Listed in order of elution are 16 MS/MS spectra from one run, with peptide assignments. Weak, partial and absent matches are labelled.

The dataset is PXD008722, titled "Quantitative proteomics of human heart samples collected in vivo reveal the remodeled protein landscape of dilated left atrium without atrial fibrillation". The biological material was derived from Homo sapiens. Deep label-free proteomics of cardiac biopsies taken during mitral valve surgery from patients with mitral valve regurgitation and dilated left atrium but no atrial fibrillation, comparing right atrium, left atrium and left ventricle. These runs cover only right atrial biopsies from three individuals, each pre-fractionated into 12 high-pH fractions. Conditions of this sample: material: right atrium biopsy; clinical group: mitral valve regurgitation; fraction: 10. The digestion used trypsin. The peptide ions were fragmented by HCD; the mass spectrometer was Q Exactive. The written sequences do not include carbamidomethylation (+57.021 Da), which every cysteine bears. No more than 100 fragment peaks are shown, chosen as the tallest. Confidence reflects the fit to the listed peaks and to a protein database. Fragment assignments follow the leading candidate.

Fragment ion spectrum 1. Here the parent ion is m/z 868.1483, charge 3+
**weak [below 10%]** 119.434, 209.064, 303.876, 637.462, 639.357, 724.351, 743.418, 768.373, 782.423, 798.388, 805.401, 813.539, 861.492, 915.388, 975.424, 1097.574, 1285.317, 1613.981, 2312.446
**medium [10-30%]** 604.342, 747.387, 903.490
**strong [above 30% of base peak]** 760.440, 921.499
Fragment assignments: no assignments
Peptide candidates: no confident match

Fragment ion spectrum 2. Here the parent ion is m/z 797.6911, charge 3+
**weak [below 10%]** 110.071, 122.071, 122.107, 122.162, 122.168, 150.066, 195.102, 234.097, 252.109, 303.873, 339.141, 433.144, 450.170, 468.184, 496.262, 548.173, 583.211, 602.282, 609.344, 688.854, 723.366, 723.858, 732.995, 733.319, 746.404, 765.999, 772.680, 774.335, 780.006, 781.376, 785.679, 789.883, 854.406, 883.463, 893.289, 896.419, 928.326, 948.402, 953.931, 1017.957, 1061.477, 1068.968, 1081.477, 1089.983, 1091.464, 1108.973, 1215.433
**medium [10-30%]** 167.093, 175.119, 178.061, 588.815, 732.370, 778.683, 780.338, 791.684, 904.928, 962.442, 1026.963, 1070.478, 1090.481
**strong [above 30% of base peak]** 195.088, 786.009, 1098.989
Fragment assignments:
175.12  y1 +R
496.26  y4 +PSH
609.34  y5 +L
746.40  y6 +H
883.46  y7 +H
588.82  y9++ +HR
688.85  y11++ +AE
732.37  y12++ +S
789.88  y13++ +D
854.41  y14++ +E
904.93  y15++ +T
962.44  y16++ +D
1026.96  y17++ +E
1070.48  y18++ +S
1098.99  y19++ +G
733.00  y19+++
778.68  y20+++ +H
195.09  b2 +GH
252.11  b3 +G
339.14  b4 +S
468.18  b5 +E
583.21  b6 +D
928.33  b9 +TED
1215.43  b12 +SAE
948.40  b17++
1108.97  b20++ +PSH
723.37  y12-H2O++
723.86  y12-NH3++
781.38  y13-NH3++
896.42  y15-NH3++
953.93  y16-NH3++
1017.96  y17-H2O++
1061.48  y18-H2O++
1089.98  y19-H2O++
1090.48  y19-NH3++
234.10  b3-H2O
450.17  b5-H2O
167.09  a2
791.68  precursor-H2O+++
110.07  H immonium
Peptide candidates: {"GHGSEDTEDSAEHRHHLPSHR": "secure, 99%"}
Backbone bonds with an ion: 16 of 20
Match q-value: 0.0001

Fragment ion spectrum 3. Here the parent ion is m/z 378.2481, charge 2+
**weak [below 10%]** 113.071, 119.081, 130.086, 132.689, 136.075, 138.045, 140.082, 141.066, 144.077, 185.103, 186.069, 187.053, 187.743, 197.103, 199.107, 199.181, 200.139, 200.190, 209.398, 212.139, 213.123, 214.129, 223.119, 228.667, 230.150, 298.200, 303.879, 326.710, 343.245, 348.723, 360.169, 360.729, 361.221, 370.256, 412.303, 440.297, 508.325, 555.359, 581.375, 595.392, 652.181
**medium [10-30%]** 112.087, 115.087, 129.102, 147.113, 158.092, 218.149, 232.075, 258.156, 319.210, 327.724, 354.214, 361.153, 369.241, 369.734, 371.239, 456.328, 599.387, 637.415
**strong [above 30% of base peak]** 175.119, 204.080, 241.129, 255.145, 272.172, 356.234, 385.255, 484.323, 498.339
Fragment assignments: no assignments
Peptide candidates: none found

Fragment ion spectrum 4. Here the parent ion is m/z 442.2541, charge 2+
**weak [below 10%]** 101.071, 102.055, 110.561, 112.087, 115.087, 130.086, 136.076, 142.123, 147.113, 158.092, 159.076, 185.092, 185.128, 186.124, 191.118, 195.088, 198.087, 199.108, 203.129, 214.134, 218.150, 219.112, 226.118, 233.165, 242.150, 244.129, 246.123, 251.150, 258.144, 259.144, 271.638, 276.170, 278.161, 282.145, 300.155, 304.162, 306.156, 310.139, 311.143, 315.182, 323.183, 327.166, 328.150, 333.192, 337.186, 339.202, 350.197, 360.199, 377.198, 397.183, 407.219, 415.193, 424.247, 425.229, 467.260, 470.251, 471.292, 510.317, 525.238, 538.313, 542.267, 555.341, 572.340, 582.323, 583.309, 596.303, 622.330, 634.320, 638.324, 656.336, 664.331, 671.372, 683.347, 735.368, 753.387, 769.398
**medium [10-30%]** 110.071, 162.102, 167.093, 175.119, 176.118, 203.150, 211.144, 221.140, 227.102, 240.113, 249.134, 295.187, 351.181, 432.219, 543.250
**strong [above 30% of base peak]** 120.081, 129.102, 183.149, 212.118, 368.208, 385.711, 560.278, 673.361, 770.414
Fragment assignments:
175.12  y1 +R
304.16  y2 +E
432.22  y3 +Q
560.28  y4 +Q
673.36  y5 +L
337.19  y5++
770.41  y6 +P
385.71  y6++
211.14  b2 +IP
158.09  y1-NH3
415.19  y3-NH3
542.27  y4-H2O
543.25  y4-NH3
271.64  y4-H2O++
656.34  y5-NH3
753.39  y6-NH3
377.20  y6-NH3++
183.15  a2
242.15  internal-LQ
339.20  internal-PLQ
467.26  internal-PLQQ
596.30  internal-PLQQE
101.07  Q immonium
102.06  E immonium
112.09  R-NH3 immonium
Peptide candidates: {"IPLQQER": "probable, 95%"}
Backbone bonds with an ion: 6 of 6
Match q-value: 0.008

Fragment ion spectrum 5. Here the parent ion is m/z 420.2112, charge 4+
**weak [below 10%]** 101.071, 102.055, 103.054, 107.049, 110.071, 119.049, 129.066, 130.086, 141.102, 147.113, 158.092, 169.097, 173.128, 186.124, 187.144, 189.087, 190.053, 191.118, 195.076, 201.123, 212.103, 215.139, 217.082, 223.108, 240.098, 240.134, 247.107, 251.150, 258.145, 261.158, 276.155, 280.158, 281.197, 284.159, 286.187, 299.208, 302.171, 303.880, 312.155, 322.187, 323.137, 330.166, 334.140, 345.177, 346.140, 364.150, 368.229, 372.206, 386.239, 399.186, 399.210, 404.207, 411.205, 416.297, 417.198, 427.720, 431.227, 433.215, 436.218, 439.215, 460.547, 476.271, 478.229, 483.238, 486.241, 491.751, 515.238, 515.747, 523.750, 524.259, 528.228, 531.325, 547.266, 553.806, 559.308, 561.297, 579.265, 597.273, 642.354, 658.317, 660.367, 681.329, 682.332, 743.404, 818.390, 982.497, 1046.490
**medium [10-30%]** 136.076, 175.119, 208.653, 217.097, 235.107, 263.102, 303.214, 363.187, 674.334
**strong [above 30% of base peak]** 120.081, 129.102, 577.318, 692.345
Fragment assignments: no assignments
Peptide candidates: no reliable match

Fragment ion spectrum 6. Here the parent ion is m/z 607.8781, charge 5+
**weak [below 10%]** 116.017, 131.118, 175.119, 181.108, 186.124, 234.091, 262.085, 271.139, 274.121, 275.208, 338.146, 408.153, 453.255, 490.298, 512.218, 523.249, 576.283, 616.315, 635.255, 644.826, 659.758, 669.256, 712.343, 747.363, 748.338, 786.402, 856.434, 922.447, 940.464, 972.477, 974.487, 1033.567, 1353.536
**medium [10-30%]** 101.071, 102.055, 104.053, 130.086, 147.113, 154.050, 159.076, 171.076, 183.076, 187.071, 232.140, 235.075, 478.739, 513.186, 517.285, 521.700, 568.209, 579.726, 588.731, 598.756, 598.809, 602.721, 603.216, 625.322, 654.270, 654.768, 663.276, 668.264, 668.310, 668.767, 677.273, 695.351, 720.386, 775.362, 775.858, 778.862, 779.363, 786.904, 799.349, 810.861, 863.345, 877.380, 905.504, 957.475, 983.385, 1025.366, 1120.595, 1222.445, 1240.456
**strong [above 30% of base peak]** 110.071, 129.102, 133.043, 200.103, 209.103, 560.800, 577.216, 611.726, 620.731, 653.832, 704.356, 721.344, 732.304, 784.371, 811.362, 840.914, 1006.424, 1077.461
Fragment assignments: no assignments
Peptide candidates: not identified

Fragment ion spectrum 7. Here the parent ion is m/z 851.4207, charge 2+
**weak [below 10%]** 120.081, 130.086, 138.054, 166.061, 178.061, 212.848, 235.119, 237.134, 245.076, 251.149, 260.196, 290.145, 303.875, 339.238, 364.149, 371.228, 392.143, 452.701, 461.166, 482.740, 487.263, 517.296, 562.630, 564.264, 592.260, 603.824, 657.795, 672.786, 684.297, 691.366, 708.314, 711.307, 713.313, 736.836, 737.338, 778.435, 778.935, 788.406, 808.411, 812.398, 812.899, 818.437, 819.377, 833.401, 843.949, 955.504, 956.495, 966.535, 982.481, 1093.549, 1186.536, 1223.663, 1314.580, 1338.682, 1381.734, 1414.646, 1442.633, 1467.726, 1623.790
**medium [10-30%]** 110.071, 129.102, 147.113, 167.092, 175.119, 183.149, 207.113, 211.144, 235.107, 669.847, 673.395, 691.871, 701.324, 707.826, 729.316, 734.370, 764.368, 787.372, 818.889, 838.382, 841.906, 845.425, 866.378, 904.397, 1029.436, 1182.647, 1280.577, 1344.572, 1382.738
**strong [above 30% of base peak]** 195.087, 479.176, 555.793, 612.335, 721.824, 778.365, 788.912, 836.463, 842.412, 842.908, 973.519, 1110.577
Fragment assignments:
147.11  y1 +K
260.20  y2 +I
517.30  y4 +EQ
673.40  y5 +R
836.46  y6 +Y
973.52  y7 +H
487.26  y7++
1110.58  y8 +H
555.79  y8++
1223.66  y9 +I
612.34  y9++
1338.68  y10 +D
669.85  y10++
1467.73  y11 +E
734.37  y11++
235.11  b2 +SF
364.15  b3 +E
479.18  b4 +D
592.26  b5 +I
729.32  b6 +H
866.38  b7 +H
1029.44  b8 +Y
1314.58  b10 +RE
657.80  b10++
1442.63  b11 +Q
721.82  b11++
778.37  b12++ +I
129.10  y1-H2O
130.09  y1-NH3
371.23  y3-NH3
955.50  y7-H2O
956.50  y7-NH3
1093.55  y8-NH3
603.82  y9-NH3++
461.17  b4-H2O
711.31  b6-H2O
713.31  b11-NH3++
207.11  a2
564.26  a5
701.32  a6
838.38  a7
1414.65  a11
842.41  precursor-H2O++
842.91  precursor-NH3++
245.08  internal-ED
251.15  internal-IH
392.14  internal-FED
110.07  H immonium
120.08  F immonium
Peptide candidates: {"SFEDIHHYREQIK": "secure, 99%"}
Backbone bonds with an ion: 11 of 12
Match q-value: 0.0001

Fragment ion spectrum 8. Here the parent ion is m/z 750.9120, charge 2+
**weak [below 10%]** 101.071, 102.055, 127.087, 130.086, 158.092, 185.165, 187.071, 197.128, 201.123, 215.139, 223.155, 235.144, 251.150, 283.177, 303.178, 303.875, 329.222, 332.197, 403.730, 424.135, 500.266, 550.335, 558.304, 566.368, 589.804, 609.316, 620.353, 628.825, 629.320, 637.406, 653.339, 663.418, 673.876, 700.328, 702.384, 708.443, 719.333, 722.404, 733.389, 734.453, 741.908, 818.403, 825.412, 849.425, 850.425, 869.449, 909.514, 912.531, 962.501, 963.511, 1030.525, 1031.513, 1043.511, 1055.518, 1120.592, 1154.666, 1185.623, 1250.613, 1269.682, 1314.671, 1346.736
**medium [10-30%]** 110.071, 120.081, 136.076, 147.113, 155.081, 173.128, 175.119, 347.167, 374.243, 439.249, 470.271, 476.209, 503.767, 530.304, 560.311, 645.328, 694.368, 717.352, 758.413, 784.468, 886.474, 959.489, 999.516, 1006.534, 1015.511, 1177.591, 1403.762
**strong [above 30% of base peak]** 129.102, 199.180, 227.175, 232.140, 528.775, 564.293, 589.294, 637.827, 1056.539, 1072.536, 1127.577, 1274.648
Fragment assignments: no assignments
Peptide candidates: no confident match

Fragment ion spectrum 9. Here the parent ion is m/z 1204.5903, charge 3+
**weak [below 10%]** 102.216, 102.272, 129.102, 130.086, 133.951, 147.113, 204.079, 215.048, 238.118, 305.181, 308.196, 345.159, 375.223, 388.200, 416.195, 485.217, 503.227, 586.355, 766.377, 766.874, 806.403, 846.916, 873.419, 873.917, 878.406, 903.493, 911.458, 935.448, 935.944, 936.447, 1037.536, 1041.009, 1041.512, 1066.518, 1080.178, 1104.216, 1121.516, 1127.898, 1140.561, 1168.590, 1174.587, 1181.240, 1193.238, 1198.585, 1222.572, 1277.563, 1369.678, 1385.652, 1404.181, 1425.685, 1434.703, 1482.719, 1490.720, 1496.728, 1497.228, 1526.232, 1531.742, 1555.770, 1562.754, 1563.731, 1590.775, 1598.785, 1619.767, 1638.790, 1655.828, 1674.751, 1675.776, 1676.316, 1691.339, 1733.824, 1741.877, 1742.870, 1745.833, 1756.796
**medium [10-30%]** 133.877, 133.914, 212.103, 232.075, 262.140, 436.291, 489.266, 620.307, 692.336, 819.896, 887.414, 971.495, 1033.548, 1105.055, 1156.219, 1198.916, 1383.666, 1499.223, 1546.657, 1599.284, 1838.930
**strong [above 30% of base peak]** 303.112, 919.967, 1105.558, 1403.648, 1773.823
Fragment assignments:
147.11  y1 +K
262.14  y2 +D
375.22  y3 +L
489.27  y4 +N
620.31  y5 +M
806.40  y7 +SV
935.45  y8 +E
1121.52  y10 +GE
1403.65  y13 +PNA
1531.74  y14 +K
766.38  y14++
1741.88  y16 +PI
1838.93  y17 +P
919.97  y17++
1033.55  y19++ +KV
1369.68  y25++
1598.79  y29++
232.08  b2 +AC
303.11  b3 +A
416.20  b4 +L
503.23  b5 +S
1277.56  b11
1546.66  b14 +PGD
1674.75  b15 +K
1773.82  b16 +V
887.41  b16++
935.94  b17++ +P
1041.01  b19++ +PI
1105.06  b20++ +K
1496.73  b28++
129.10  y1-H2O
130.09  y1-NH3
911.46  y17-NH3++
1425.69  y26-NH3++
485.22  b5-H2O
1756.80  b16-NH3
878.41  b16-H2O++
204.08  a2
388.20  a4
1745.83  a16
1198.59  precursor-H2O+++
1198.92  precursor-NH3+++
212.10  internal-PN
308.20  internal-PPI
345.16  internal-CAL
436.29  internal-PPIK
766.87  y14++ 13C
936.45  b17++ 13C
1041.51  b19++ 13C
1105.56  b20++ 13C
1497.23  b28++ 13C
1742.87  y16 13C
Peptide candidates: {"ACALSIEESCRPGDKVPPIKPNAGEESVMNLDK": "secure, 99%"}
Backbone bonds with an ion: 20 of 32
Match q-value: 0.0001

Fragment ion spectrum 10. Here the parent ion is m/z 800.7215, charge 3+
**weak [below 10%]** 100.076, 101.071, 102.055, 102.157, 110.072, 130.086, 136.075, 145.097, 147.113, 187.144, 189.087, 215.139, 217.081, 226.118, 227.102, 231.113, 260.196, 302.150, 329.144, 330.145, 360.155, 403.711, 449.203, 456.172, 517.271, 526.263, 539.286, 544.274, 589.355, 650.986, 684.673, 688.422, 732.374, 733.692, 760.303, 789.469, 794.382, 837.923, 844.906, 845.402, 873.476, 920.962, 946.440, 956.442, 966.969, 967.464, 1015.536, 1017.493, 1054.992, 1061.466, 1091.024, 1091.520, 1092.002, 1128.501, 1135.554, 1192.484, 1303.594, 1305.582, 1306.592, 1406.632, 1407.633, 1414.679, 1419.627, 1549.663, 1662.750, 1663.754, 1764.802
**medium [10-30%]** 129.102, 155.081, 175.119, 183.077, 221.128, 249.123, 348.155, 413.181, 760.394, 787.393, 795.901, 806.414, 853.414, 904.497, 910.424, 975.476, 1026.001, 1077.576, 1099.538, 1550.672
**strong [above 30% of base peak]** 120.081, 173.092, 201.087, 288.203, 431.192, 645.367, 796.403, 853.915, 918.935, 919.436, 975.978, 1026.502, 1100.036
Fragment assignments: no assignments
Peptide candidates: none found

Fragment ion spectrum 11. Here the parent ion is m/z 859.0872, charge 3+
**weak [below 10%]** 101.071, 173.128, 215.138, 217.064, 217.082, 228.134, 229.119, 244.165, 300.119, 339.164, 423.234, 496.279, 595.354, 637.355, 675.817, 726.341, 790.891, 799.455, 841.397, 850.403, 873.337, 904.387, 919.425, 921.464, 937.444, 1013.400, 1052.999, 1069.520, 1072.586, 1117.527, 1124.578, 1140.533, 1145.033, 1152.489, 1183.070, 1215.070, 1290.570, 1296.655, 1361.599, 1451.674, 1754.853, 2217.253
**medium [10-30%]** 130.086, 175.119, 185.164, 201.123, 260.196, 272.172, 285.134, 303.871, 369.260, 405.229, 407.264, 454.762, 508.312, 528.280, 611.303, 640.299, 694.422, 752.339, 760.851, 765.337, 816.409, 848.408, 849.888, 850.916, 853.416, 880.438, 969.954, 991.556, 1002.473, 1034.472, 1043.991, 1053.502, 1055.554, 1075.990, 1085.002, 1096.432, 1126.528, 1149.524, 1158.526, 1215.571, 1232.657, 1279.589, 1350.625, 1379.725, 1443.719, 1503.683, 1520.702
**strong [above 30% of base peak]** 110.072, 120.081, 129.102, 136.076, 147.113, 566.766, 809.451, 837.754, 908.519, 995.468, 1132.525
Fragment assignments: no assignments
Peptide candidates: no reliable match

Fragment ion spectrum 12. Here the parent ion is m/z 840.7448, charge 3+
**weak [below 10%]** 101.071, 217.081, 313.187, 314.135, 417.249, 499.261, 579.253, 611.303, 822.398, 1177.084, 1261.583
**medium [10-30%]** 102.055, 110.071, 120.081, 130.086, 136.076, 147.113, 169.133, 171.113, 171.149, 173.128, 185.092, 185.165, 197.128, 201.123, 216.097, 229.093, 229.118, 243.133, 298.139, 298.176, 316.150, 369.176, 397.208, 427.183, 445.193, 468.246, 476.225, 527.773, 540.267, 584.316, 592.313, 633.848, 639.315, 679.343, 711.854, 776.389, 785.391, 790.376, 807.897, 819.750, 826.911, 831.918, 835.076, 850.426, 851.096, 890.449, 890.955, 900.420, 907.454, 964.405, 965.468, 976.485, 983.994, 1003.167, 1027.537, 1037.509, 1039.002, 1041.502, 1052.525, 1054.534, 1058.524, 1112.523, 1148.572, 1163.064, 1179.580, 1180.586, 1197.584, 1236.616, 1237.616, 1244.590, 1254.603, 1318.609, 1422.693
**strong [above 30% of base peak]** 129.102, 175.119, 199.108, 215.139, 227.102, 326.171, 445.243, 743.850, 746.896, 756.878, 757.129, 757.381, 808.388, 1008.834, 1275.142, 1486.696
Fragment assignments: no assignments
Peptide candidates: no reliable match

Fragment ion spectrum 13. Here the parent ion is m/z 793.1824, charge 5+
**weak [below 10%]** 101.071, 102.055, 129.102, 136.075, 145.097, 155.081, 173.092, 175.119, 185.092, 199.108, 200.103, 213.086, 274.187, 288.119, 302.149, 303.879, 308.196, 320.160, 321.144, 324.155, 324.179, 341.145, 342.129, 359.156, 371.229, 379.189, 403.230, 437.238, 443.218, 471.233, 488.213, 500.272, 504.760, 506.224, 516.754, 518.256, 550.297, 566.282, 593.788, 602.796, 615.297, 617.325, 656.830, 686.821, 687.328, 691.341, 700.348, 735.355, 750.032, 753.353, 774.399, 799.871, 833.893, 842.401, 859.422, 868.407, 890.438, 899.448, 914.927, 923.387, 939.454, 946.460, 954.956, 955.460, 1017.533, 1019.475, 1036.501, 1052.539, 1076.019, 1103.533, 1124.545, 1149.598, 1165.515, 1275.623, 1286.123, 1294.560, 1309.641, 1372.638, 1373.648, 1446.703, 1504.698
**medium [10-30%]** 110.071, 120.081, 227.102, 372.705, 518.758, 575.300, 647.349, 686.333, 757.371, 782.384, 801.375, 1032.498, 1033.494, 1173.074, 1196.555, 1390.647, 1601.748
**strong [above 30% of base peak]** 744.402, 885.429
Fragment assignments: no assignments
Peptide candidates: no peptide assigned

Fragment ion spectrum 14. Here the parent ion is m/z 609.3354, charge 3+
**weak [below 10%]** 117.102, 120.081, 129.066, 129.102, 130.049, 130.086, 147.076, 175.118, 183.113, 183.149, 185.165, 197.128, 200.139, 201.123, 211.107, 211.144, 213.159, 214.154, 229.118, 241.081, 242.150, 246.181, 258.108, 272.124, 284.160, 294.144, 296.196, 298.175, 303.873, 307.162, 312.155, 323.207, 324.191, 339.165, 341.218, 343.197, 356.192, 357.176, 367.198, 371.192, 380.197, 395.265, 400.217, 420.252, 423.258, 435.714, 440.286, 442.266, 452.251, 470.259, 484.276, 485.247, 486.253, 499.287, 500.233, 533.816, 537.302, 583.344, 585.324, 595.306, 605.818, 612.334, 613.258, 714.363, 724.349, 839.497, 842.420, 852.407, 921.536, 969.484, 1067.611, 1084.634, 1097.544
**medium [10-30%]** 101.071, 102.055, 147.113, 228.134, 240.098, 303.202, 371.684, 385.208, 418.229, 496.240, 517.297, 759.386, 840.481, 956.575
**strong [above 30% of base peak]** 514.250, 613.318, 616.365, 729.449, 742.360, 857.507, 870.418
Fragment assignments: no assignments
Peptide candidates: unknown

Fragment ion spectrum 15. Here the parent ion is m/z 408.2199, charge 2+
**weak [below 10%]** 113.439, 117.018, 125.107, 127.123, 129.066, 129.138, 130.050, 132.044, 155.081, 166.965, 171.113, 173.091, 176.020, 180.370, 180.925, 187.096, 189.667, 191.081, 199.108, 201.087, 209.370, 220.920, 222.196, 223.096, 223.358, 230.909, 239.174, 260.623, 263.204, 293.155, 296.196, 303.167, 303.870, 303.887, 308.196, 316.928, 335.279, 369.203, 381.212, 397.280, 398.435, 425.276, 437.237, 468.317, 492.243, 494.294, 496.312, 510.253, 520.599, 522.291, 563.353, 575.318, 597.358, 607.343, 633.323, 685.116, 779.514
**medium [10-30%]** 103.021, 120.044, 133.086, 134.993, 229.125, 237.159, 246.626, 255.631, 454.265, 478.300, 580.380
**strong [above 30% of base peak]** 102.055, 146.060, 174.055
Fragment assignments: no assignments
Peptide candidates: unidentified

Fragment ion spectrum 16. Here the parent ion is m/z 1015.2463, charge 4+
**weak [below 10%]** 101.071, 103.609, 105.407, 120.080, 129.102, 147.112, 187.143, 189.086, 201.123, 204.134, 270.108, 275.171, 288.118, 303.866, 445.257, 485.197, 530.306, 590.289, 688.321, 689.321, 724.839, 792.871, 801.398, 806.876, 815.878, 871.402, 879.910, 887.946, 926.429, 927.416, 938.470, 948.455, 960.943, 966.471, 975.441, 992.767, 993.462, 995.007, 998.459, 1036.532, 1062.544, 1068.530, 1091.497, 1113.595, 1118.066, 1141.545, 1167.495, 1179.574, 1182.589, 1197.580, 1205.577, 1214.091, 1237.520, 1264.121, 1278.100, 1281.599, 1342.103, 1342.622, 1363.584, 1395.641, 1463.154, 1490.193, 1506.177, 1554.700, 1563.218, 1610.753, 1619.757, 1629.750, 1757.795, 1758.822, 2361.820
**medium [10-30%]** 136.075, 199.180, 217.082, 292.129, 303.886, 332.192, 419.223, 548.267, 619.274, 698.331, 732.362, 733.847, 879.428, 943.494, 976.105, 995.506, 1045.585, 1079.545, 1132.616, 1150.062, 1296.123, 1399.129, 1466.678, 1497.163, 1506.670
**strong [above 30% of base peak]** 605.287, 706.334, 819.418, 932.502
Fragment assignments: no assignments
Peptide candidates: not identified